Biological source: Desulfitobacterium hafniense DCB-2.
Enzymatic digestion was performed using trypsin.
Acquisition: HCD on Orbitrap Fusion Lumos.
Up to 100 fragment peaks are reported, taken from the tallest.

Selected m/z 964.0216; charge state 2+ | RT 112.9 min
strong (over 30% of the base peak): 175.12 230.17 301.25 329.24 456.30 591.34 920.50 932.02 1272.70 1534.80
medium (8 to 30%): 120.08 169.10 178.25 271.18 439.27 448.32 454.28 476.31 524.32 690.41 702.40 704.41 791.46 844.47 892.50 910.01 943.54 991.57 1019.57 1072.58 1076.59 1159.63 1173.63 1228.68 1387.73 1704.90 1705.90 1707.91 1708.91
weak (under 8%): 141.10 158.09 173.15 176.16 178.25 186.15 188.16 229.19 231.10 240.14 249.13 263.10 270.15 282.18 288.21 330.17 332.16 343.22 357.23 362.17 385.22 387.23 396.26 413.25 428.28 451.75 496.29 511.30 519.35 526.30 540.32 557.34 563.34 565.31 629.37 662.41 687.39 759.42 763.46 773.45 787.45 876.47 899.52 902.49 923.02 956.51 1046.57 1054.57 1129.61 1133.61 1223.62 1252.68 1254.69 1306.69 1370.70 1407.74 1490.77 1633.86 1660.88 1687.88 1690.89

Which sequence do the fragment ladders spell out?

Precursor (2+) at m/z 964.0216: neutral mass 1926.029 Da.

Starting from water plus a proton (19.018), the y series reads from the C-terminus:
y1 175.12: +156.10 = R
y2 288.21: +113.09 = L/I
y4 456.30: +168.09 = a gap that may be A + P (this step gives no order)
y5 557.34: +101.04 = T
y6 704.41: +147.07 = F
From the last y ion to the intact peptide (MH+): 1222.63 = a gap (residues unknown)

Series: b; read from: N-terminus; start: a proton (1.007):
b1 329.24: +328.23 = V with the terminal +229.16
b2 476.31: +147.07 = F
b3 591.34: +115.03 = D
b4 690.41: +99.07 = V
b5 791.46: +101.05 = T
b6 920.50: +129.04 = E
b7 1019.57: +99.07 = V
b8 1076.59: +57.02 = G
b9 1223.62: +147.03 = M(+15.99)
b10 1370.70: +147.08 = F

From these steps alone: [TMT6plex]-VFDVTEVGM[Oxidation]FT<168.09>LR. Leu and Ile weigh the same, so both are written L.

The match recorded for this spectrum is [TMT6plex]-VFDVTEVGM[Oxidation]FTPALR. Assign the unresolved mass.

Gap 168.09 -> PA (168.090)
The whole peptide comes to 1926.012 Da, against 1926.029 measured.

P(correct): 99%
Fragment ions:
- b3+, 591.34
- whole tag, 230.17
- precursor-CH4SO++, 932.02
- b6+, 920.50
- y4+, 456.30
- y12-CH4SO+, 1272.70
- b1+, 329.24
- a1+, 301.25
- y1+, 175.12
- y14-CH4SO+, 1534.80
- b4+, 690.41
- y9-CH4SO+, 943.54
- y11-CH4SO+, 1173.63
- b7+, 1019.57
- b8+, 1076.59
- y4-NH3+, 439.27
- b5+, 791.46
- y13-CH4SO+, 1387.73
- b2+, 476.31
- y8-CH4SO+, 844.47
- a7+, 991.57
- b9-CH4SO+, 1159.63
- a6+, 892.50
- y10-CH4SO+, 1072.58
- y6+, 704.41
- a2+, 448.32
- PA internal, 169.10
- y2-NH3+, 271.18
- imm(F), 120.08
- y5-NH3+, 540.32
- b6-H2O+, 902.49
- PAL internal, 282.18
- y5+, 557.34
- b5-H2O+, 773.45
- a4+, 662.41
- a3+, 563.34
- y1-NH3+, 158.09
- a5+, 763.46
- b10-CH4SO+, 1306.69
- y7-CH4SO+, 787.45
- TE internal, 231.10
- y2+, 288.21
- PA-CO internal, 141.10
- b11-CH4SO+, 1407.74
- y6-NH3+, 687.39
- FT internal, 249.13
- FDV internal, 362.17
- b9+, 1223.62
- TPA internal, 270.15
- b10+, 1370.70
- FD internal, 263.10
- VTE internal, 330.17